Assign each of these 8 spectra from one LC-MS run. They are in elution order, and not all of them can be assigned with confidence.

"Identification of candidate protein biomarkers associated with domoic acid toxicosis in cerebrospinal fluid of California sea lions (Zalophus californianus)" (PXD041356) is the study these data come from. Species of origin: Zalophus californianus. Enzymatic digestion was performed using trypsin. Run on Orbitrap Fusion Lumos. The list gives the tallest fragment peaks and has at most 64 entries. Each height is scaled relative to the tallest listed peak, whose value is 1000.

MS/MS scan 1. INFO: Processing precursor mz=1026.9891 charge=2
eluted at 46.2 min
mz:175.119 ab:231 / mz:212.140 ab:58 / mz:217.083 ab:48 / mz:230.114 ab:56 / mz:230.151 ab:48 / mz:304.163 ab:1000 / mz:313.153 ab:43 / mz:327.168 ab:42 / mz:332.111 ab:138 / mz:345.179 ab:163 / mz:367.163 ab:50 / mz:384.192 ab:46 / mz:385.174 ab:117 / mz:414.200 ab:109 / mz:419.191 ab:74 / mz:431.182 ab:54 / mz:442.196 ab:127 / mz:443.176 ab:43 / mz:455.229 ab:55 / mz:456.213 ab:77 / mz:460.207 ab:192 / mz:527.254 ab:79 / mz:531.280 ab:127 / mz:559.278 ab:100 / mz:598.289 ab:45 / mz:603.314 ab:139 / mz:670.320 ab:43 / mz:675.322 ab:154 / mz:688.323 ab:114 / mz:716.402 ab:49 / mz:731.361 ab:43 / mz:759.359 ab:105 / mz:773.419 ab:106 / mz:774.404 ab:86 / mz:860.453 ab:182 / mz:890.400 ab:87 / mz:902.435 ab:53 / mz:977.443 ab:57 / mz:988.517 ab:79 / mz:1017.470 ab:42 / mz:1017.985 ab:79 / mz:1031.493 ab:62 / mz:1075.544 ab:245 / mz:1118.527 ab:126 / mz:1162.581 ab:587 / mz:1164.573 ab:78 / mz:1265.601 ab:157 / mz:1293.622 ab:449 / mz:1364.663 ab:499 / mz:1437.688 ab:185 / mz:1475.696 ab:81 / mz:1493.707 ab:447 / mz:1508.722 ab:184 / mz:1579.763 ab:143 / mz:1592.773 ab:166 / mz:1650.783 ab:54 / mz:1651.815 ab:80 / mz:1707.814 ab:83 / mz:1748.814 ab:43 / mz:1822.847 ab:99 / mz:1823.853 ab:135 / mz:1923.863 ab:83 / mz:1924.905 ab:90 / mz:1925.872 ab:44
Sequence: KTDDVEAMSSQSGLALDER with an M+1 precursor - firm
Chemical formula: C82H138N24O35S; Bonds covered: 17 of 18; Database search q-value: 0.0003
Fragment assignments: y1 175.119 | y2 304.163 | y3 419.191 | y5 603.314 | y6 716.402 | y7 773.419 | y8 860.453 | y9 988.517 | y10 1075.544 | y11 1162.581 | y12 1293.622 | y13 1364.663 | y14 1493.707 | y15 1592.773 | y16 1707.814 | y17 1822.847 | y18 1923.863 | b2 230.151 | b3 345.179 | b4 460.207 | b5 559.278 | b6 688.323 | b7 759.359 | b8 890.400 | b9 977.443 | b17 1748.814 | y14-H2O 1475.696 | b2-H2O 212.140 | b3-H2O 327.168 | b4-H2O 442.196 | b4-NH3 443.176 | b6-H2O 670.320 | a5 531.280 | a7 731.361 | precursor-H2O++ 1017.470 | precursor-NH3++ 1017.985 | int. TD 217.083 | int. TDD 332.111 | int. TDDV 431.182 | y17 13C 1823.853

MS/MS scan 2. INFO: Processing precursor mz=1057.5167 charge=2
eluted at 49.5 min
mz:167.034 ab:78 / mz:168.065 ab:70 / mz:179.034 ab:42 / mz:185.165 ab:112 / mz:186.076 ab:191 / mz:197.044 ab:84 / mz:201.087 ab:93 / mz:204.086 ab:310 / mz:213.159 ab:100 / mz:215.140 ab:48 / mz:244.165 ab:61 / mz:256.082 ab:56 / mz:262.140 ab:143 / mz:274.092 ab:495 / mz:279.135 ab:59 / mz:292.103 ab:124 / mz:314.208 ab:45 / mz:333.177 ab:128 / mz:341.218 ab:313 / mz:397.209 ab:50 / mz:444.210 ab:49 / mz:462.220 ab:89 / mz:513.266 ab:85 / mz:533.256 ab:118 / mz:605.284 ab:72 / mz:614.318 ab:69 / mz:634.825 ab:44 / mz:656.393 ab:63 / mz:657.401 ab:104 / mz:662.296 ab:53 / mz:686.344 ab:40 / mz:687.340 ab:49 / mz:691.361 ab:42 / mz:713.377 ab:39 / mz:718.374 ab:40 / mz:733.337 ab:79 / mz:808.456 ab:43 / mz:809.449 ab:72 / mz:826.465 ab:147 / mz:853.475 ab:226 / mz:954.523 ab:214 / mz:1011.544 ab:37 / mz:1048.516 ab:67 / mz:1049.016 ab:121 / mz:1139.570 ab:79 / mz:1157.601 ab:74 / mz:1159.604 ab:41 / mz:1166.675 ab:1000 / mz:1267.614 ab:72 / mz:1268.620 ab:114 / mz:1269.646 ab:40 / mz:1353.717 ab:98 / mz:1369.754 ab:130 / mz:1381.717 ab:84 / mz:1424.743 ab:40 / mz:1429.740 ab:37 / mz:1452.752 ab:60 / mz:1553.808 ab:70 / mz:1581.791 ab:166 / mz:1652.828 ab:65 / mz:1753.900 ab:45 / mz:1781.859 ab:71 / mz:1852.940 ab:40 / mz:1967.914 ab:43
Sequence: ELSAERPLNEQ[Deamidated]IAEAEADK - good; ELSAERPLN[Deamidated]EQIAEAEADK - speculative
The fragments leave the site open.
Chemical formula: C88H144N24O36; Bonds covered: 10 of 18; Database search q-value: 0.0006
Fragment assignments for the first candidate: y2 262.140 | y3 333.177 | y4 462.220 | y5 533.256 | y6 662.296 | y7 733.337 | b6 686.344 | b10 1139.570 | b11 1268.620 | b12 1381.717 | b12++ 691.361 | b13 1452.752 | b14 1581.791 | b15 1652.828 | b16 1781.859 | b18 1967.914 | y4-H2O 444.210 | a2 215.140 | a13 1424.743 | precursor-H2O++ 1048.516 | precursor-NH3++ 1049.016

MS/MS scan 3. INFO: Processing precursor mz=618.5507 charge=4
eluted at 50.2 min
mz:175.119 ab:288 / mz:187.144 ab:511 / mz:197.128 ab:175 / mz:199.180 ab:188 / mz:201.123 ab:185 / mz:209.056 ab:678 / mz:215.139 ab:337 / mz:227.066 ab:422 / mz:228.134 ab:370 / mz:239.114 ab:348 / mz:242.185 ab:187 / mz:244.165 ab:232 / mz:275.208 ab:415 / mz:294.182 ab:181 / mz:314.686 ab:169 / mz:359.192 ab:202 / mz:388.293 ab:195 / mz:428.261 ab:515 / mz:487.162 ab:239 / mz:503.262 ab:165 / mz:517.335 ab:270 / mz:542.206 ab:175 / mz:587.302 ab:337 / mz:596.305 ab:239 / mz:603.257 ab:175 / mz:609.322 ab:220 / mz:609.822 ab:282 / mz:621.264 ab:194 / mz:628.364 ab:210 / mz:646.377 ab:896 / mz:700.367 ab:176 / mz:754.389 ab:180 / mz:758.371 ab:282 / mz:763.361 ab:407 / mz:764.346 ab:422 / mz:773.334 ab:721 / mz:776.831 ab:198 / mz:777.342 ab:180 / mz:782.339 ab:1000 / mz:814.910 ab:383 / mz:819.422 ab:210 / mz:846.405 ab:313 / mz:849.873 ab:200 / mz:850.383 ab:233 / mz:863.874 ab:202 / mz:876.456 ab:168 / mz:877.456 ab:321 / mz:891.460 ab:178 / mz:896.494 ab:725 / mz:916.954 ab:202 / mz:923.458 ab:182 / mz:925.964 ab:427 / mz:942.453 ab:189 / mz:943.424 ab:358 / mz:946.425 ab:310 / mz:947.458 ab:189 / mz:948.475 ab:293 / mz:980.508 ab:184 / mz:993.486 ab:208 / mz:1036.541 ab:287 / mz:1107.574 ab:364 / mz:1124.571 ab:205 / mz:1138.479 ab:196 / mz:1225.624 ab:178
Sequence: EN[Ammonia-loss]GVTHPIDYHTTDYVEEIKK - fair
Fragment assignments: y2 275.208 | y3 388.293 | y4 517.335 | y5 646.377 | y10 1225.624 | y15++ 925.964 | b2 227.066 | b6 621.264 | b9 946.425 | b14++ 782.339 | b15++ 863.874 | y5-H2O 628.364 | y5-H2O++ 314.686 | y8-H2O++ 503.262 | y15-H2O++ 916.954 | b2-H2O 209.056 | b6-H2O 603.257 | b14-H2O++ 773.334

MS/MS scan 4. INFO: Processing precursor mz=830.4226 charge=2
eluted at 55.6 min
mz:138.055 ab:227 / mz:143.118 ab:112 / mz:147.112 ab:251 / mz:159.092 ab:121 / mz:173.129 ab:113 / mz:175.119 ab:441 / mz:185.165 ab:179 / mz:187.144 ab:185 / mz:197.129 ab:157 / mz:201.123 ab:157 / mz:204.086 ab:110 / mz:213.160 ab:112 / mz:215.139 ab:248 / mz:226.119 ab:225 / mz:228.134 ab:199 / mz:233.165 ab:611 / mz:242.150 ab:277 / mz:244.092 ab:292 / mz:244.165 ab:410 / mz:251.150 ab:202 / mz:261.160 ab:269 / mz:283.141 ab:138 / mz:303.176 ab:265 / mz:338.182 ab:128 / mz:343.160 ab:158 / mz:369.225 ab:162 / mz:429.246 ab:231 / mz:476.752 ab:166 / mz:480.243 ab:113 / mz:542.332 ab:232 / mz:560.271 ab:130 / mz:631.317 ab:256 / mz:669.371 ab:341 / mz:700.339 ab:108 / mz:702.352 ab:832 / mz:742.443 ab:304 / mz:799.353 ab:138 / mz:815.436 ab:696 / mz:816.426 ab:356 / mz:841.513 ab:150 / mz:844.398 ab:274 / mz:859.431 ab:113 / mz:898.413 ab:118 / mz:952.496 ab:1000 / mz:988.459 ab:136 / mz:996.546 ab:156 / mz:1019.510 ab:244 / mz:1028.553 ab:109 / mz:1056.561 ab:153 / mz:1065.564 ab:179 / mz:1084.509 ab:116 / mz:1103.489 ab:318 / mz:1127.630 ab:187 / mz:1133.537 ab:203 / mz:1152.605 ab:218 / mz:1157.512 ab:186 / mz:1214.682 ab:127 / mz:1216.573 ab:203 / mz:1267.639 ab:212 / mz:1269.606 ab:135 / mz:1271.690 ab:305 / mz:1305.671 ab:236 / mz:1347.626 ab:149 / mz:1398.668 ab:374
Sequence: FIMDSLHIAAQEQR with an M+1 precursor - firm
Chemical formula: C72H115N21O22S; Bonds covered: 11 of 13; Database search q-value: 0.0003
Fragment assignments: y1 175.119 | y2 303.176 | y4 560.271 | y5 631.317 | y6 702.352 | y7 815.436 | y8 952.496 | y8++ 476.752 | y9 1065.564 | y10 1152.605 | y11 1267.639 | y12 1398.668 | b2 261.160 | b7 844.398 | a2 233.165 | int. SLH 338.182

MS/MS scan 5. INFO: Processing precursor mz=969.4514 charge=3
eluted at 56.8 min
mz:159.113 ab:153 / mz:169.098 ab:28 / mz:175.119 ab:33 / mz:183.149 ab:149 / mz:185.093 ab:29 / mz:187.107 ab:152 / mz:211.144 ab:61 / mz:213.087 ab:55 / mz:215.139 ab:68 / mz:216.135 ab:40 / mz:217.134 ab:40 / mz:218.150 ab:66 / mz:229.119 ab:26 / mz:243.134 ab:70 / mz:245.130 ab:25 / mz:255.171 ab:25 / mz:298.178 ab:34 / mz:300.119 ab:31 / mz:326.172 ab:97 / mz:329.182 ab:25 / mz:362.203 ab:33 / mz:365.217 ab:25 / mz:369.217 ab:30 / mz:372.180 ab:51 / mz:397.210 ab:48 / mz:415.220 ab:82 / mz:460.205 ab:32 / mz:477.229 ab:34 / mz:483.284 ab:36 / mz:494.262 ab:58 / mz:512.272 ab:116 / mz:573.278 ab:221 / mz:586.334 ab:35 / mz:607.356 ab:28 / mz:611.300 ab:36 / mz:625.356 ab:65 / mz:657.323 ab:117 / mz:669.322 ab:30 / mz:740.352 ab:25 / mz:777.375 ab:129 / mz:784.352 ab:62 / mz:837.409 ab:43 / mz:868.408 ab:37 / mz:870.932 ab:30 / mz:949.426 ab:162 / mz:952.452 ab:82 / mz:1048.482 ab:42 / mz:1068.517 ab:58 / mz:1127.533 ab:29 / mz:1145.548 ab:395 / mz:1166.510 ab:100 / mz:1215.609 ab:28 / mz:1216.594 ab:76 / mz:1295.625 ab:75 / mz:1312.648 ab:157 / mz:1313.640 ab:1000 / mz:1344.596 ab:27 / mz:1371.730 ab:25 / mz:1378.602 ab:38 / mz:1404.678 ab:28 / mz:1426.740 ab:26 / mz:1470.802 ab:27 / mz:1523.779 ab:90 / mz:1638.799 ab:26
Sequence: none found

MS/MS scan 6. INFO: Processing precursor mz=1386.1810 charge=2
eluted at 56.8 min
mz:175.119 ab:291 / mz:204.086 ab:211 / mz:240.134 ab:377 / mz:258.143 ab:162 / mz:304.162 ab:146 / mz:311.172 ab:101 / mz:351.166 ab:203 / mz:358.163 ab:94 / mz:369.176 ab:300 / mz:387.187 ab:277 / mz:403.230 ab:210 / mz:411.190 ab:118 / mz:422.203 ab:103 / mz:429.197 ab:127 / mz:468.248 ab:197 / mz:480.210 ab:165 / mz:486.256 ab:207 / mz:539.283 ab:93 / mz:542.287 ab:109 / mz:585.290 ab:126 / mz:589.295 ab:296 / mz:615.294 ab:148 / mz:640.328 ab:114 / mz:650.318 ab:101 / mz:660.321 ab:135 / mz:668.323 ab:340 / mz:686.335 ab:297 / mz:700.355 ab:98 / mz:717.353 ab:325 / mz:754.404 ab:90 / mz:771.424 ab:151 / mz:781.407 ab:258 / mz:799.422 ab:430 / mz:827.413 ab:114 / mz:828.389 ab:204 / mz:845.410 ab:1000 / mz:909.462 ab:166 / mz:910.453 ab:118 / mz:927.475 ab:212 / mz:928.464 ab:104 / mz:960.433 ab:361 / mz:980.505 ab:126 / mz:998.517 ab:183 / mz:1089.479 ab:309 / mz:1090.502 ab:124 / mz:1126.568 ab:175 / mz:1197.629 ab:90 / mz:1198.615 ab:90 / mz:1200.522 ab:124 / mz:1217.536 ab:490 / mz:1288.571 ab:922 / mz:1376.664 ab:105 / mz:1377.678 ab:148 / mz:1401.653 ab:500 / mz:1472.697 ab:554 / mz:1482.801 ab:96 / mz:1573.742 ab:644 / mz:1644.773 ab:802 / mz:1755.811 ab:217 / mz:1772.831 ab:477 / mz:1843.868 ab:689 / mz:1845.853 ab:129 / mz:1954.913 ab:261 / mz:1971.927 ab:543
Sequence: EKEVEAIQAQATALAQEDQGAGEVER with an M+1 precursor - firm
Chemical formula: C114H188N34O46; Bonds covered: 23 of 25; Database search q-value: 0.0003
Fragment assignments: y1 175.119 | y2 304.162 | y3 403.230 | y5 589.295 | y6 660.321 | y7 717.353 | y8 845.410 | y9 960.433 | y10 1089.479 | y11 1217.536 | y12 1288.571 | y13 1401.653 | y14 1472.697 | y15 1573.742 | y16 1644.773 | y17 1772.831 | y18 1843.868 | y19 1971.927 | b2 258.143 | b3 387.187 | b4 486.256 | b5 615.294 | b6 686.335 | b7 799.422 | b8 927.475 | b9 998.517 | b10 1126.568 | b11 1197.629 | b14 1482.801 | y8-H2O 827.413 | y8-NH3 828.389 | y11-NH3 1200.522 | y17-NH3 1755.811 | y19-NH3 1954.913 | b2-H2O 240.134 | b3-H2O 369.176 | b4-H2O 468.248 | b6-H2O 668.323 | b7-H2O 781.407 | b8-H2O 909.462 | b8-NH3 910.453 | b9-H2O 980.505 | a7 771.424 | precursor-H2O++ 1376.664 | int. EVE 358.163 | int. EVEA 429.197

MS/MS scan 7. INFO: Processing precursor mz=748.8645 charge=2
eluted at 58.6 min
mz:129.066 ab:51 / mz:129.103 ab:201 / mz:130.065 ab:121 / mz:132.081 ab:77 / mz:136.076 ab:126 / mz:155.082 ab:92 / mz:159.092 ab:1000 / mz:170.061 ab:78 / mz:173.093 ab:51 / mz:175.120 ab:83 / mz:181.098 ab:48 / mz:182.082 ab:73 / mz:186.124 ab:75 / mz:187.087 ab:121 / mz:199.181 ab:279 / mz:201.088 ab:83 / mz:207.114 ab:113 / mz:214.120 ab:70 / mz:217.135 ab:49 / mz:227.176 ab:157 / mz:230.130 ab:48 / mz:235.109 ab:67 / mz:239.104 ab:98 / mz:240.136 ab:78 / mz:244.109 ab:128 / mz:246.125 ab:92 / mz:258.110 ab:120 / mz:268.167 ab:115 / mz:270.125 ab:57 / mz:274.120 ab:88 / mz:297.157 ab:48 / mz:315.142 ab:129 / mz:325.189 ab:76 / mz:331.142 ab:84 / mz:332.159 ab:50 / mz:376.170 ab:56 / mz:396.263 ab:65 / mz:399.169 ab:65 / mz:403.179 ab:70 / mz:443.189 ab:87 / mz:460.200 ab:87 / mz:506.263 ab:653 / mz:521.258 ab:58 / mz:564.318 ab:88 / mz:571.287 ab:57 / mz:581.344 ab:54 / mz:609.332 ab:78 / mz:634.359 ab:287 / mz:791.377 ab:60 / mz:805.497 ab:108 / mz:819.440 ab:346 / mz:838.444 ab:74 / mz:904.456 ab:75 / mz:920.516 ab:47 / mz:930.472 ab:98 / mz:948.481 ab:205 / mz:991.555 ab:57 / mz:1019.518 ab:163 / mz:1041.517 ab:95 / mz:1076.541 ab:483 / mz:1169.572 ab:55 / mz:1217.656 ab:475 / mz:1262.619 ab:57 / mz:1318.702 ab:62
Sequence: FSWGAEGQKPGLGY - firm
Chemical formula: C70H97N17O20; Bonds covered: 9 of 13; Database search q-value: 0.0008
Fragment assignments: y1 182.082 | y2 239.104 | y5 506.263 | y6 634.359 | y8 819.440 | y9 948.481 | y10 1019.518 | y11 1076.541 | y12 1262.619 | b2 235.109 | y9-H2O 930.472 | b3-H2O 403.179 | b4-H2O 460.200 | a2 207.114 | int. GA 129.066 | int. PG 155.082 | int. AE-CO 173.093 | int. AE 201.088 | int. WG 244.109 | int. SW-CO 246.125 | int. GAE 258.110 | int. PGL 268.167 | int. SW 274.120 | int. PGLG 325.189 | int. SWG 331.142 | int. KPGL 396.263 | imm(Y) 136.076 | imm(W) 159.092

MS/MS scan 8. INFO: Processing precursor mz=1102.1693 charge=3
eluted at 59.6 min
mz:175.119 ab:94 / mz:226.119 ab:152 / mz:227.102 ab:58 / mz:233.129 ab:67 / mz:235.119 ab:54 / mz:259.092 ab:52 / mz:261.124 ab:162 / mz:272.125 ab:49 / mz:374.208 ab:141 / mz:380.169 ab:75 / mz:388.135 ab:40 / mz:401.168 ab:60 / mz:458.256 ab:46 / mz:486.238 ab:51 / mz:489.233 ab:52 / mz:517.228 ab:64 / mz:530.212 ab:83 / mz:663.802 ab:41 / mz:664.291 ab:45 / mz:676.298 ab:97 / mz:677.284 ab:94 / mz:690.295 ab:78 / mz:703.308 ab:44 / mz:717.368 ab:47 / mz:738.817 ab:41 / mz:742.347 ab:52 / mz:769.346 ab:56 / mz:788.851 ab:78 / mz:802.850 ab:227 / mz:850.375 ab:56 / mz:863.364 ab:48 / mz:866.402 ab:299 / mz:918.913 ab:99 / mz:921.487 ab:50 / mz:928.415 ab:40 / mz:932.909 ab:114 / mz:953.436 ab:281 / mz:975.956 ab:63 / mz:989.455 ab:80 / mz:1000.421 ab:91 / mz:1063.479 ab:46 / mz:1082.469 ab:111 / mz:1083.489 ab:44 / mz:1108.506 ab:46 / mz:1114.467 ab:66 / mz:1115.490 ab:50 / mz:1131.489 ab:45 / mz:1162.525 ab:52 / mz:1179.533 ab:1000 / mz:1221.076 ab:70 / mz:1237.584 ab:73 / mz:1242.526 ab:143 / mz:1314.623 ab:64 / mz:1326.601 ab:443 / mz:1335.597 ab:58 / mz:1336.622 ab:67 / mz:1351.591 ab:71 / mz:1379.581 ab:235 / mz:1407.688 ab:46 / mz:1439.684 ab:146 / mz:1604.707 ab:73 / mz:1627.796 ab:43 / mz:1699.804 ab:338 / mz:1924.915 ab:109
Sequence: AAEEEFWHNQHPQPYIFPESPGGTSYER with an M+1 precursor - firm
Chemical formula: C150H203N39O47; Bonds covered: 19 of 27; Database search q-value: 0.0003
Fragment assignments: y1 175.119 | y7 769.346 | y8 866.402 | y9 953.436 | y10 1082.469 | y11 1179.533 | y12 1326.601 | y12++ 663.802 | y13 1439.684 | y15 1699.804 | y17 1924.915 | y21++ 1221.076 | b3 272.125 | b4 401.168 | b5 530.212 | b6 677.284 | b7 863.364 | b8 1000.421 | b9 1114.467 | b10 1242.526 | b11 1379.581 | b11++ 690.295 | b12++ 738.817 | b13 1604.707 | b13++ 802.850 | b15++ 932.909 | b16++ 989.455 | a11 1351.591 | int. PQ 226.119 | int. PE 227.102 | int. PY-CO 233.129 | int. HP 235.119 | int. EE 259.092 | int. PY 261.124 | int. PYI 374.208 | int. HNQ 380.169 | int. EEE 388.135 | int. PQPY 486.238 | int. HNQH 517.228